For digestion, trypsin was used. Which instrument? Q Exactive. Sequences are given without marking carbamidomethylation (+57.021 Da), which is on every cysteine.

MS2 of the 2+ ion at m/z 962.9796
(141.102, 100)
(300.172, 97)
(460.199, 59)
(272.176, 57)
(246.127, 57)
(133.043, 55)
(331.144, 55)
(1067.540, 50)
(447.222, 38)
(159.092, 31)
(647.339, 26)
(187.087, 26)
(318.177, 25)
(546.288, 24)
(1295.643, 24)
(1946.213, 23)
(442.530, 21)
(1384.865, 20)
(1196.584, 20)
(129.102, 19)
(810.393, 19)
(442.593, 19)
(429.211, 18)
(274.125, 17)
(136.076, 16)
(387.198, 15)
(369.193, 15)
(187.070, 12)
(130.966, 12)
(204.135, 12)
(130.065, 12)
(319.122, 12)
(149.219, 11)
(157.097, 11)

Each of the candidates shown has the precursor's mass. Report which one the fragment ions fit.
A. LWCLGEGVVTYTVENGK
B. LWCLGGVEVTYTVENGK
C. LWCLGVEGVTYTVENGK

LWCLGVEGVTYTVENGK, labeled C. Match counts for b and y ions: 9 for A, 9 for B and 11 for C.

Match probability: 99%
Matched peaks: y1-H2O 129.102, C(cam) immonium 133.043, Y immonium 136.076, int GV 157.097, W immonium 159.092, int EG 187.070, y2 204.135, int CL-CO 246.127, a2 272.176, int CL 274.125, b2 300.172, y3 318.177, int CLG 331.144, y4-H2O 429.211, y4 447.222, b3 460.199, y5 546.288, y6 647.339, y7 810.393, y10 1067.540, y11 1196.584, y12 1295.643